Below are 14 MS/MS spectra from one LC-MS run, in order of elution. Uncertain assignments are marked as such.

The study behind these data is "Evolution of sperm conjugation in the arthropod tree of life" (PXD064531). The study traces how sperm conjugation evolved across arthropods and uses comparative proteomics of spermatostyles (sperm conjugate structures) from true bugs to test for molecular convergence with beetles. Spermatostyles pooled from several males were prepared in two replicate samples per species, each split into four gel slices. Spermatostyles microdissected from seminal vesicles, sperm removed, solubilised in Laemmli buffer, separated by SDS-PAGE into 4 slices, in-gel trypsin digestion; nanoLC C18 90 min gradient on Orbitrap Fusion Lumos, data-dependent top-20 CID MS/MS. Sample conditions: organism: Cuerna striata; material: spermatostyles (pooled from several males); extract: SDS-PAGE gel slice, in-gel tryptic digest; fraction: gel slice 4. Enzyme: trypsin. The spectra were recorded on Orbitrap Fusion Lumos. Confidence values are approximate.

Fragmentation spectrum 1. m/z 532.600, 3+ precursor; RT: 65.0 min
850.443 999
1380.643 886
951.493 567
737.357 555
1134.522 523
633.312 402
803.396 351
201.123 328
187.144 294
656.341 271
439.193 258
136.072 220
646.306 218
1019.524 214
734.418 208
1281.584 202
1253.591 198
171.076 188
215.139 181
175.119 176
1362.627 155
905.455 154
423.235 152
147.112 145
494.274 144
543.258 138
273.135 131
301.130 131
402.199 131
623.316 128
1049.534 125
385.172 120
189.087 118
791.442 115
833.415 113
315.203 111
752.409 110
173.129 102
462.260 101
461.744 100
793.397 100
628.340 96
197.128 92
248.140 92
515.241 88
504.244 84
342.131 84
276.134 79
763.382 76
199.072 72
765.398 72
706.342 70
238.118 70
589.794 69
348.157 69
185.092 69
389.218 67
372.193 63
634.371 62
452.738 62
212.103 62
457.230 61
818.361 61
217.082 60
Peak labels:
| m/z | ion |
|---|---|
| 147.11 | y1 +K |
| 315.20 | y3 +PA |
| 706.34 | y6 +EDF |
| 803.40 | y7 +P |
| 402.20 | y7++ |
| 301.13 | b2 +HY |
| 543.26 | b4 +IE |
| 656.34 | b5 +L |
| 793.40 | b6 +H |
| 1134.52 | b9 +PED |
| 1281.58 | b10 +F |
| 201.12 | y2-NH3 |
| 273.14 | a2 |
| 1253.59 | a10 |
| 342.13 | int(PED) |
Interpretation: HYIELHPEDFPAK (firm)
Mods: none; Explained intensity: 25%; Bond coverage: 8 of 12; Protein: NADH dehydrogenase [ubiquinone] 1 subunit C2 (g.12999, A0A1B6FQZ5); Order not fixed by the main ion series: H1-Y2, I3-E4, E8-D9, P11-A12

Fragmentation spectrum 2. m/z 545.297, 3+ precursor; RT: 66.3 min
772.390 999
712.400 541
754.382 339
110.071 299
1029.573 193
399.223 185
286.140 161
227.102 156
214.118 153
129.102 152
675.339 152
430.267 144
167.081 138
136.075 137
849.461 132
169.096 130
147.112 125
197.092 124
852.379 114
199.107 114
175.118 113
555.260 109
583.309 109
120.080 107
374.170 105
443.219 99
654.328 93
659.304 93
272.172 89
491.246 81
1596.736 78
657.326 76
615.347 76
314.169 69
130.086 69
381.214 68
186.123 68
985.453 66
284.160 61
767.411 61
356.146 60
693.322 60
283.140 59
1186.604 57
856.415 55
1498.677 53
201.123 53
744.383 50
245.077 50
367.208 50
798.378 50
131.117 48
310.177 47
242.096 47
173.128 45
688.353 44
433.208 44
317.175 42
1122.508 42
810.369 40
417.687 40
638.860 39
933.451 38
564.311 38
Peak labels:
| m/z | ion |
|---|---|
| 147.11 | y1 +K |
| 430.27 | y4 +PSV |
| 615.35 | y6 +GQ |
| 712.40 | y7 +P |
| 849.46 | y8 +H |
| 744.38 | b14++ |
| 129.10 | y1-H2O |
| 130.09 | y1-NH3 |
| 242.10 | b2-H2O |
| 555.26 | b5-H2O |
| 654.33 | b6-H2O |
| 767.41 | b7-H2O |
| 1186.60 | b11-H2O |
| 283.14 | int(PGQ) |
| 284.16 | int(PSV) |
| 314.17 | int(VVD) |
| 110.07 | imm(H) |
Interpretation: QMVVDVLHPGQPSVK (good)
Mods: none; Explained intensity: 29%; Bond coverage: 5 of 14; Protein: 40S ribosomal protein S24 (g.12847, A0A1B6FSB9); Order not fixed by the main ion series: Q1-L7, G10-Q11, P12-V14
Likely also present: KPEEVPPMFHEINADHMR, charge 4, m/z 545.01; its peaks: y1 175.12, y3 443.22, b5 583.31, y7 856.42, y8 985.45, y9 1122.51

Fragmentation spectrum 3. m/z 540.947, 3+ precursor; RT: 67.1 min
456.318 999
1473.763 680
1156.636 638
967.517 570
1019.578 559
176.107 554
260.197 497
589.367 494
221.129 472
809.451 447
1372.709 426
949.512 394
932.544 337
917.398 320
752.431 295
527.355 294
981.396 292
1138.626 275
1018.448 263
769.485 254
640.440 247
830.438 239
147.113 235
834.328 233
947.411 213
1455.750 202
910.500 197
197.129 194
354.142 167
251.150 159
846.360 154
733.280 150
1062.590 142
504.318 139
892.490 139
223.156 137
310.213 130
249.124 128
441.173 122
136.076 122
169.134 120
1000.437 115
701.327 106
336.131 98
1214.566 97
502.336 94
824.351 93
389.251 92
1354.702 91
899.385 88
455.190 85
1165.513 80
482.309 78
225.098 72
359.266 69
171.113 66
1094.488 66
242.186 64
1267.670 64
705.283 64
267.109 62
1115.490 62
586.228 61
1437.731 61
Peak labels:
| m/z | ion |
|---|---|
| 147.11 | y1 +K |
| 260.20 | y2 +L |
| 359.27 | y3 +V |
| 456.32 | y4 +P |
| 527.36 | y5 +A |
| 640.44 | y6 +L |
| 769.49 | y7 +E |
| 932.54 | y8 +Y |
| 1019.58 | y9 +S |
| 1156.64 | y10 +H |
| 1372.71 | y12 +SE |
| 1473.76 | y13 +T |
| 249.12 | b2 +FT |
| 981.40 | b8 |
| 1094.49 | b9 +L |
| 1165.51 | b10 +A |
| 242.19 | y2-H2O |
| 1138.63 | y10-H2O |
| 1267.67 | y11-H2O |
| 1354.70 | y12-H2O |
| 1455.75 | y13-H2O |
| 221.13 | a2 |
| 169.13 | int(PV-CO) |
| 197.13 | int(PV) |
| 225.10 | int(HS) |
| 267.11 | int(EH) |
| 310.21 | int(PVL) |
| 336.13 | int(SEH-H2O) |
| 354.14 | int(SEH) |
| 441.17 | int(SEHS) |
| 455.19 | int(TSEH) |
| 136.08 | imm(Y) |
Interpretation: FTSEHSYELAPVLK (firm)
Mods: none; Explained intensity: 56%; Bond coverage: 12 of 13; Order not fixed by the main ion series: S3-E4
Likely also present: LGTGYSILTR, charge 2, m/z 540.81; its peaks: b2 171.11, y3 389.25, y4 502.34, y5 589.37, y6 752.43, y7 809.45, y8 910.50, y9 967.52

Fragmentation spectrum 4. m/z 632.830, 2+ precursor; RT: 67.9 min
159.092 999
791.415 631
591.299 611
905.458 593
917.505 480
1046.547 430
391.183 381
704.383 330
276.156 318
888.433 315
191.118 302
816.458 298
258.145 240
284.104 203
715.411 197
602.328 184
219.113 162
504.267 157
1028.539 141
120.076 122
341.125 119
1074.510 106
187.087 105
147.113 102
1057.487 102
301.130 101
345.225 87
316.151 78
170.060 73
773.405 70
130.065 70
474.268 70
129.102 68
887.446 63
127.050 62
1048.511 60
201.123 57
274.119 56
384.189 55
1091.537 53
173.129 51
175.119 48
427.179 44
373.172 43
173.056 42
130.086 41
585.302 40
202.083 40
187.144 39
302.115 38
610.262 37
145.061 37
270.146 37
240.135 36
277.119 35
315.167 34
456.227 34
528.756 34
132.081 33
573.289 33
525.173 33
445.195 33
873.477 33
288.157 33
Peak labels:
| m/z | ion |
|---|---|
| 175.12 | y1 +R |
| 345.23 | y3 +GL |
| 474.27 | y4 +E |
| 602.33 | y5 +Q |
| 715.41 | y6 +L |
| 816.46 | y7 +T |
| 917.51 | y8 +T |
| 1046.55 | y9 +E |
| 219.11 | b2 +AF |
| 585.30 | y5-NH3 |
| 1028.54 | y9-H2O |
| 191.12 | a2 |
Interpretation: AFETTLQEGLR (firm)
Mods: none; Explained intensity: 26%; Bond coverage: 8 of 10; Protein: Probable enoyl-CoA hydratase, mitochondrial (g.32777, A0A1B6FIZ5); Order not fixed by the main ion series: A1-F2, G9-L10
Likely also present: GDWNSLSIDEK, charge 2, m/z 632.30; its peaks: y1 147.11, b2 173.06, y2 276.16, y3 391.18, y4 504.27, y5 591.30, y6 704.38, y7 791.42, y8 905.46, y9 1091.54

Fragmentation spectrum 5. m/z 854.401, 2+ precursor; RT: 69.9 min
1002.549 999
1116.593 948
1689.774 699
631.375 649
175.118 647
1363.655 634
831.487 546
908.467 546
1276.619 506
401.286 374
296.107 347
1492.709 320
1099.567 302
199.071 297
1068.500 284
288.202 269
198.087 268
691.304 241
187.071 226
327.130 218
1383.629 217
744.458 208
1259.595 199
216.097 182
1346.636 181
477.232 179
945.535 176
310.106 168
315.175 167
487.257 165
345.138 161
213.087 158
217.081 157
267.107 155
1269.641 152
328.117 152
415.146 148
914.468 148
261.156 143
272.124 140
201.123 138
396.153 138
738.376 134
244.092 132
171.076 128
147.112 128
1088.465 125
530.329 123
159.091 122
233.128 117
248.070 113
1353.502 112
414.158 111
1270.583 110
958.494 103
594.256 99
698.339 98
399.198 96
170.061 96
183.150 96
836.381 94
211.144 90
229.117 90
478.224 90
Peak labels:
| m/z | ion |
|---|---|
| 175.12 | y1 +R |
| 288.20 | y2 +I |
| 401.29 | y3 +L |
| 530.33 | y4 +E |
| 631.38 | y5 +T |
| 744.46 | y6 +I |
| 831.49 | y7 +S |
| 945.54 | y8 +N |
| 1002.55 | y9 +G |
| 1116.59 | y10 +N |
| 1276.62 | y11 +C(cam) |
| 1363.66 | y12 +S |
| 1492.71 | y13 +E |
| 216.10 | b2 +QS |
| 345.14 | b3 +E |
| 1099.57 | y10-NH3 |
| 1259.60 | y11-NH3 |
| 1346.64 | y12-NH3 |
| 198.09 | b2-H2O |
| 199.07 | b2-NH3 |
| 327.13 | b3-H2O |
| 328.12 | b3-NH3 |
| 414.16 | b4-H2O |
| 415.15 | b4-NH3 |
| 201.12 | int(SI) |
| 217.08 | int(SE) |
| 248.07 | int(SC(cam)) |
Interpretation: QSESC(cam)NGNSITELIR (firm)
Mods: carbamidomethylation on C5; Explained intensity: 59%; Bond coverage: 13 of 14; Protein: Ferritin (g.12091, A0A1B6F4S7); Order not fixed by the main ion series: Q1-S2

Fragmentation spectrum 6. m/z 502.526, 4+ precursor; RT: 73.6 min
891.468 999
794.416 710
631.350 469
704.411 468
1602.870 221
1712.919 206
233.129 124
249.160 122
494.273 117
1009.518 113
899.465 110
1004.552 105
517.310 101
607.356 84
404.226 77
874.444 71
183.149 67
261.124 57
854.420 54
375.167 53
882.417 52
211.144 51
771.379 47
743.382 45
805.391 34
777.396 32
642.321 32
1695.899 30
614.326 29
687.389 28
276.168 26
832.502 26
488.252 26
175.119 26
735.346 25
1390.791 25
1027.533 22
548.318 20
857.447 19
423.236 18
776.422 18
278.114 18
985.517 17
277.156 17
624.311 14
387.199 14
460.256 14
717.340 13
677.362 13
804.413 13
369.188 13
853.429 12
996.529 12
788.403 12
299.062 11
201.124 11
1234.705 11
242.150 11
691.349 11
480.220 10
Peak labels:
| m/z | ion |
|---|---|
| 175.12 | y1 +R |
| 423.24 | y3 +TF |
| 494.27 | y4 +A |
| 607.36 | y5 +L |
| 704.41 | y6 +P |
| 832.50 | y7 +K |
| 1234.71 | y11 |
| 1390.79 | y12 +R |
| 1602.87 | y14 +PD |
| 277.16 | b2 +YI |
| 387.20 | b6++ |
| 687.39 | y6-NH3 |
| 1712.92 | y15-H2O |
| 857.45 | y15-NH3++ |
| 853.43 | b7-NH3 |
| 249.16 | a2 |
| 369.19 | int(PDR) |
| 460.26 | int(SFKP) |
| 624.31 | int(PDRPAS) |
Interpretation: YIQPDRPASFKPLATFR (firm)
Mods: none; Explained intensity: 28%; Bond coverage: 10 of 16; Protein: Protein FAM154B (g.17427, A0A1B6FNK7); Order not fixed by the main ion series: Y1-I2, P4-D5, P7-F10, T15-F16

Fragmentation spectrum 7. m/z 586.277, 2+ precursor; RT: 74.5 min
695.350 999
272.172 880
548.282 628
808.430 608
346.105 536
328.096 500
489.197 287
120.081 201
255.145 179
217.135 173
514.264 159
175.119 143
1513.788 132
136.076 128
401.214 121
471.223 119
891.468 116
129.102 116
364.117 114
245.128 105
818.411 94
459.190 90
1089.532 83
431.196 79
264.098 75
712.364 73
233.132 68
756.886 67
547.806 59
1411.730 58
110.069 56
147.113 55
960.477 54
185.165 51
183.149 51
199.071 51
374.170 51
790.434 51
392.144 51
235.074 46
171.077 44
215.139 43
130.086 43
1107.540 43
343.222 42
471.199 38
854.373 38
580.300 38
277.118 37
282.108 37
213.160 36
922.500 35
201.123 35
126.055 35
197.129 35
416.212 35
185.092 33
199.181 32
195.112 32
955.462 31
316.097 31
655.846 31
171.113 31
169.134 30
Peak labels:
| m/z | ion |
|---|---|
| 175.12 | y1 +R |
| 272.17 | y2 +P |
| 401.21 | y3 +E |
| 548.28 | y4 +F |
| 695.35 | y5 +F |
| 808.43 | y6 +L |
| 955.46 | y7 +M(ox) |
| 364.12 | b3 +ESM(ox) |
| 255.15 | y2-NH3 |
| 891.47 | y7-CH4SO |
| 199.07 | b2-H2O |
| 346.11 | b3-H2O |
| 459.19 | b4-H2O |
| 235.07 | int(SM(ox)) |
| 277.12 | int(FE) |
| 374.17 | int(FEP) |
| 120.08 | imm(F) |
Interpretation: ESM(ox)LFFEPR (firm)
Mods: oxidation on M3; Explained intensity: 58%; Bond coverage: 7 of 8; Protein: DM10 domain-containing protein (g.26667, A0A1B6FBE1); Order not fixed by the main ion series: E1-S2

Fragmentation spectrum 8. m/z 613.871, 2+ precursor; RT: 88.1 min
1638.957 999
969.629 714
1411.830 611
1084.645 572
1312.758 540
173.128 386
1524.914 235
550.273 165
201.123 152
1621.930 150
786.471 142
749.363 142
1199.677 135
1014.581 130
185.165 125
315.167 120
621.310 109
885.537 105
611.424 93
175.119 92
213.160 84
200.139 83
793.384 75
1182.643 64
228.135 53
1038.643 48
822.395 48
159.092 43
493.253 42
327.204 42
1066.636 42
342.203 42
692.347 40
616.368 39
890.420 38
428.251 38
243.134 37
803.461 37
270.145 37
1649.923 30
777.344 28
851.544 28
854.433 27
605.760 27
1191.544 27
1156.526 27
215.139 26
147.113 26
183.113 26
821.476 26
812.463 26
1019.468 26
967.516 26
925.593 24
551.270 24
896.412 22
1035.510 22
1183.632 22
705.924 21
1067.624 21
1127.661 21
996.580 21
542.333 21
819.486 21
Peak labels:
| m/z | ion |
|---|---|
| 147.11 | y1 +K |
| 616.37 | y5 |
| 786.47 | y7 +GI |
| 885.54 | y8 +V |
| 1014.58 | y9 +E |
| 1127.66 | y10 +L |
| 213.16 | b2 +VL |
| 342.20 | b3 +E |
| 996.58 | y9-H2O |
| 185.17 | a2 |
Interpretation: VLEVGIENIIK (good)
Mods: none; Explained intensity: 10%; Bond coverage: 6 of 10; Order not fixed by the main ion series: G5-I6, E7-I10

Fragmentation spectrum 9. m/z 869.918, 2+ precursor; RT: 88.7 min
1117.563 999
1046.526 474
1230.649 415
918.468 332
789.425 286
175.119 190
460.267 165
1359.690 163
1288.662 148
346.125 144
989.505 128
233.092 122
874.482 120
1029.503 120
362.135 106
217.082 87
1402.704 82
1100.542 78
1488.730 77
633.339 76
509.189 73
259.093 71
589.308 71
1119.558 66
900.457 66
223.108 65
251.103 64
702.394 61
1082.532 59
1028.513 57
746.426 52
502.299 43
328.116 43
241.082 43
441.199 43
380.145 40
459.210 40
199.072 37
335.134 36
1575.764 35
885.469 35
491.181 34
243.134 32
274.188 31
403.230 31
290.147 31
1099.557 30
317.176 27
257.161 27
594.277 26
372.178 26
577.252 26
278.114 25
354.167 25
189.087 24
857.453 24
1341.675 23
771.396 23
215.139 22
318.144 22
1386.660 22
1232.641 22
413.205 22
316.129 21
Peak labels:
| m/z | ion |
|---|---|
| 175.12 | y1 +R |
| 274.19 | y2 +V |
| 460.27 | y3 +W |
| 589.31 | y4 +E |
| 702.39 | y5 +L |
| 789.43 | y6 +S |
| 918.47 | y7 +E |
| 1046.53 | y8 +Q |
| 1117.56 | y9 +A |
| 1230.65 | y10 +L |
| 1359.69 | y11 +E |
| 1488.73 | y12 +E |
| 1575.76 | y13 +S |
| 251.10 | b2 +YS |
| 380.15 | b3 +E |
| 509.19 | b4 +E |
| 257.16 | y2-NH3 |
| 900.46 | y7-H2O |
| 1028.51 | y8-H2O |
| 1029.50 | y8-NH3 |
| 1099.56 | y9-H2O |
| 1100.54 | y9-NH3 |
| 1341.68 | y11-H2O |
| 233.09 | b2-H2O |
| 362.14 | b3-H2O |
| 491.18 | b4-H2O |
| 223.11 | a2 |
| 189.09 | int(SE-CO) |
| 199.07 | int(SE-H2O) |
| 215.14 | int(EL-CO) |
| 217.08 | int(SE) |
| 241.08 | int(EE-H2O) |
| 243.13 | int(EL) |
| 259.09 | int(EE) |
| 316.13 | int(EW) |
| 328.12 | int(SEE-H2O) |
| 346.13 | int(SEE) |
| 354.17 | int(EEL-H2O) |
| 372.18 | int(EEL) |
| 459.21 | int(SEEL) |
Interpretation: YSEELAQESLEWVR (firm)
Mods: none; Explained intensity: 80%; Bond coverage: 13 of 13; Protein: Transgelin (g.10536, A0A1B6FMU2); Order not fixed by the main ion series: none

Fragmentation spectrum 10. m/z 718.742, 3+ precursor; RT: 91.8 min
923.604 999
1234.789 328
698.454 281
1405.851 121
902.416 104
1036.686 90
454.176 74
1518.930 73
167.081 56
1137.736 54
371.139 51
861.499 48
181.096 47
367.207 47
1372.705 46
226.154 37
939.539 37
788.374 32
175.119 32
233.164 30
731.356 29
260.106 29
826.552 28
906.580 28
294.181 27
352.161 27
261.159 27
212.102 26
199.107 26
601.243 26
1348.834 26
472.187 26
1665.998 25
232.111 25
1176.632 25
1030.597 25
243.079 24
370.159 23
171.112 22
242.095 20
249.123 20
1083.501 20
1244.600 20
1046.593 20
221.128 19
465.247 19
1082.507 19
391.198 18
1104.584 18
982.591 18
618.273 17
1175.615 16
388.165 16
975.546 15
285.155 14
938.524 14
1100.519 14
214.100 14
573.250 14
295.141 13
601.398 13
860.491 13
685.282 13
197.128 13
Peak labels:
| m/z | ion |
|---|---|
| 175.12 | y1 +R |
| 601.40 | y5 |
| 698.45 | y6 +P |
| 826.55 | y7 +K |
| 923.60 | y8 +P |
| 1036.69 | y9 +I |
| 1137.74 | y10 +T |
| 1234.79 | y11 +P |
| 1348.83 | y12 +N |
| 1405.85 | y13 +G |
| 1518.93 | y14 +L |
| 1666.00 | y15 +F |
| 260.11 | b2 +QM |
| 388.17 | b3 +Q |
| 906.58 | y8-NH3 |
| 939.54 | y17-NH3++ |
| 242.10 | b2-H2O |
| 243.08 | b2-NH3 |
| 370.16 | b3-H2O |
| 371.14 | b3-NH3 |
| 472.19 | b4-NH3 |
| 618.27 | b5-H2O |
| 731.36 | b6-H2O |
| 788.37 | b7-H2O |
| 902.42 | b8-H2O |
| 1100.52 | b10-H2O |
| 232.11 | a2 |
| 171.11 | int(LG) |
| 181.10 | int(PT-H2O) |
| 199.11 | int(PT) |
| 212.10 | int(NP) |
| 221.13 | int(TF-CO) |
| 226.15 | int(PK) |
| 233.16 | int(FL-CO) |
| 249.12 | int(TF) |
| 261.16 | int(FL) |
| 285.16 | int(LGN) |
Interpretation: QMQTFLGNPTIPKPSIILR (firm)
Mods: none; Explained intensity: 81%; Bond coverage: 14 of 18; Protein: Amine oxidase domain-containing protein (g.28406, A0A1B6GBZ3); Order not fixed by the main ion series: Q1-M2, S15-L18

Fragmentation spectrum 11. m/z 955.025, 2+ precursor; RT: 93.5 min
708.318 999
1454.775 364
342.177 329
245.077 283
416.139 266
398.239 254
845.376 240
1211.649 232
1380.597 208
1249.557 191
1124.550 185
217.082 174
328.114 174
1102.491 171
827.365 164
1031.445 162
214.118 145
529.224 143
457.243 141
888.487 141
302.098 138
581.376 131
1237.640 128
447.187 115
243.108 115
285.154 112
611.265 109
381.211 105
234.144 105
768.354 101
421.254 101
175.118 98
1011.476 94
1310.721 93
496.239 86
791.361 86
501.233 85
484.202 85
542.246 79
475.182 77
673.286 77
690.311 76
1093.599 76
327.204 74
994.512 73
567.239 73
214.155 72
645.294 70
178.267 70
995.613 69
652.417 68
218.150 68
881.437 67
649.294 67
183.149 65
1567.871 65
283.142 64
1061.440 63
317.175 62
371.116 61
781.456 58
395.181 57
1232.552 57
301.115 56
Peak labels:
| m/z | ion |
|---|---|
| 218.15 | y2 +AK |
| 581.38 | y5 +HLL |
| 652.42 | y6 +A |
| 781.46 | y7 +E |
| 1310.72 | y12 |
| 1454.78 | y14 +GS |
| 1567.87 | y15 +I |
| 214.12 | b2 +VN |
| 342.18 | b3 +Q |
Interpretation: VNQIGSVTESIEAHLLAK (firm)
Mods: none; Explained intensity: 15%; Bond coverage: 8 of 17; Protein: Enolase (g.32430, A0A1B6FWI2); Order not fixed by the main ion series: V1-N2, G5-S6, V7-I11, H14-L16, A17-K18
Likely also present: DEGNIMFAWHPDDFSK, charge 2, m/z 954.92; its peaks: y2 234.14, b2 245.08, b3 302.10, y3 381.21, b4 416.14, y4 496.24, b5 529.22, y5 611.27, y6 708.32, y7 845.38, y9 1102.49, y10 1249.56, y11 1380.60

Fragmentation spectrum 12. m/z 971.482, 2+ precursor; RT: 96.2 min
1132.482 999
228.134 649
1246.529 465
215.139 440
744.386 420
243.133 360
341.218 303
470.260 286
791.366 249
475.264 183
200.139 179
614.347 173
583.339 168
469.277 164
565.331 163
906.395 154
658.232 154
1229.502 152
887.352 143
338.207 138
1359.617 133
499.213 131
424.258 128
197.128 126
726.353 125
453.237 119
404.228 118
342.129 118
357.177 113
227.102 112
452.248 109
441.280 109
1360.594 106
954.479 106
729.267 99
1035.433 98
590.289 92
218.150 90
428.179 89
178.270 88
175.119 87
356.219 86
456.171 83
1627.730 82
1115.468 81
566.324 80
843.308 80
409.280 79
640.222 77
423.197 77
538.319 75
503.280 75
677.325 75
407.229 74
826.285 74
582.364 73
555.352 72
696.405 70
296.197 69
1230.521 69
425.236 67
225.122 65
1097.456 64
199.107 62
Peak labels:
| m/z | ion |
|---|---|
| 218.15 | y2 +AK |
| 404.23 | y3 +W |
| 475.26 | y4 +A |
| 590.29 | y5 +D |
| 677.33 | y6 +S |
| 791.37 | y7 +N |
| 906.40 | y8 +D |
| 1035.43 | y9 +E |
| 1132.48 | y10 +P |
| 1246.53 | y11 +N |
| 1359.62 | y12 +I |
| 243.13 | b2 +EI |
| 356.22 | b3 +L |
| 470.26 | b4 +N |
| 583.34 | b5 +L |
| 200.14 | y2-H2O |
| 1115.47 | y10-NH3 |
| 1229.50 | y11-NH3 |
| 225.12 | b2-H2O |
| 338.21 | b3-H2O |
| 452.25 | b4-H2O |
| 453.24 | b4-NH3 |
| 565.33 | b5-H2O |
| 566.32 | b5-NH3 |
| 215.14 | a2 |
| 555.35 | a5 |
| 199.11 | int(PE-CO) |
| 227.10 | int(PE) |
| 228.13 | int(LN) |
| 341.22 | int(ILN) |
| 342.13 | int(PED) |
| 456.17 | int(NPED) |
| 658.23 | int(PEDNSD) |
Interpretation: EILNLINPEDNSDAWAK (firm)
Mods: none; Explained intensity: 67%; Bond coverage: 14 of 16; Protein: Malonyl-CoA decarboxylase C-terminal domain-containing protein (g.17887, A0A1B6GPL9); Order not fixed by the main ion series: E1-I2, A16-K17

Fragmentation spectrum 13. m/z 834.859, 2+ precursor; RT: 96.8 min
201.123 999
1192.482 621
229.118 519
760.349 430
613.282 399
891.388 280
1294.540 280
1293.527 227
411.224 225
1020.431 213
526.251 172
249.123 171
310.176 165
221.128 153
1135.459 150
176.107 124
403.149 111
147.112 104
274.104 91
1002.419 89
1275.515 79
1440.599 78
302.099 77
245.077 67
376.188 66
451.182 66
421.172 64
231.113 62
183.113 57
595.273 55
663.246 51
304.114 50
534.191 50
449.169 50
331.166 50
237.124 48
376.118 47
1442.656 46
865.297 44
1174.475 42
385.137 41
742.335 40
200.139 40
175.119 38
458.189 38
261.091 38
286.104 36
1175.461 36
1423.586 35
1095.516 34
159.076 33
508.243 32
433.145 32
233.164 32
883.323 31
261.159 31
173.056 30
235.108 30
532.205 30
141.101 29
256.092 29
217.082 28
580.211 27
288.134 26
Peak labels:
| m/z | ion |
|---|---|
| 147.11 | y1 +K |
| 310.18 | y2 +Y |
| 411.22 | y3 +T |
| 526.25 | y4 +D |
| 613.28 | y5 +S |
| 760.35 | y6 +F |
| 891.39 | y7 +M |
| 1020.43 | y8 +E |
| 1135.46 | y9 +D |
| 1192.48 | y10 +G |
| 1293.53 | y11 +T |
| 1440.60 | y12 +F |
| 229.12 | b2 +DL |
| 376.19 | b3 +F |
| 508.24 | y4-H2O |
| 595.27 | y5-H2O |
| 742.34 | y6-H2O |
| 1002.42 | y8-H2O |
| 1174.48 | y10-H2O |
| 1175.46 | y10-NH3 |
| 1275.52 | y11-H2O |
| 201.12 | a2 |
| 159.08 | int(TG) |
| 173.06 | int(GD) |
| 217.08 | int(DT) |
| 221.13 | int(FT-CO) |
| 231.11 | int(FT-H2O) |
| 233.16 | int(LF-CO) |
| 235.11 | int(FS) |
| 245.08 | int(DE) |
| 249.12 | int(FT) |
| 256.09 | int(TGD-H2O) |
| 261.09 | int(EM) |
| 261.16 | int(LF) |
| 274.10 | int(TGD) |
| 286.10 | int(SDT-H2O) |
| 302.10 | int(GDE) |
| 304.11 | int(SDT) |
| 376.12 | int(DEM) |
| 421.17 | int(FTGD) |
| 451.18 | int(FSDT) |
| 1294.54 | y11 13C |
Interpretation: DLFTGDEMFSDTYK (firm)
Mods: none; Explained intensity: 86%; Bond coverage: 12 of 13; Order not fixed by the main ion series: D1-L2

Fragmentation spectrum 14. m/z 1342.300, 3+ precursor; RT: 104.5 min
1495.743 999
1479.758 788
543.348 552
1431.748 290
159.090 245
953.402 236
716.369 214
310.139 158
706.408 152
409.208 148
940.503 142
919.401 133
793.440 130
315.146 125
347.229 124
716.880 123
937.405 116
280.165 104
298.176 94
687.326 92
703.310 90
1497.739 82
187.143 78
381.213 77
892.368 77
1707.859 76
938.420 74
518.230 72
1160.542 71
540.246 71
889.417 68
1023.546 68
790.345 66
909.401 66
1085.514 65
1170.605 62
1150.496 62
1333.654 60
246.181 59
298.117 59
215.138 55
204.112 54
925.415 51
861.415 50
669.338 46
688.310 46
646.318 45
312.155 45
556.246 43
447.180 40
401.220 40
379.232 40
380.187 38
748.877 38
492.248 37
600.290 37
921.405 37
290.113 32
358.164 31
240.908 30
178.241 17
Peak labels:
| m/z | ion |
|---|---|
| 246.18 | y2 +VK |
| 347.23 | y3 +T |
| 543.35 | y5 +PV |
| 706.41 | y6 +Y |
| 793.44 | y7 +S |
| 940.50 | y8 +F |
| 1170.61 | y10 +VM |
| 1479.76 | y13 +PPD |
| 215.14 | b2 +TL |
| 401.22 | b3 +W |
| 669.34 | b6-H2O |
| 187.14 | a2 |
| 280.17 | int(PVT-H2O) |
| 298.18 | int(PVT) |
| 310.14 | int(PPD) |
| 312.16 | int(PDV) |
| 409.21 | int(PPDV) |
| 540.25 | int(PPDVM) |
| 159.09 | imm(W) |
Interpretation: TLWQGTKPGEYASM(ox)GVWSDGSYGAPPDVMFSYPVTVK (fair); else TLWQGTKPGEYASMGVWSDGSYGAPPDVM(ox)FSYPVTVK (speculative)
Too few site-determining ions to place the modification firmly.
Protein: Malate dehydrogenase (g.25385, A0A1B6GDQ8)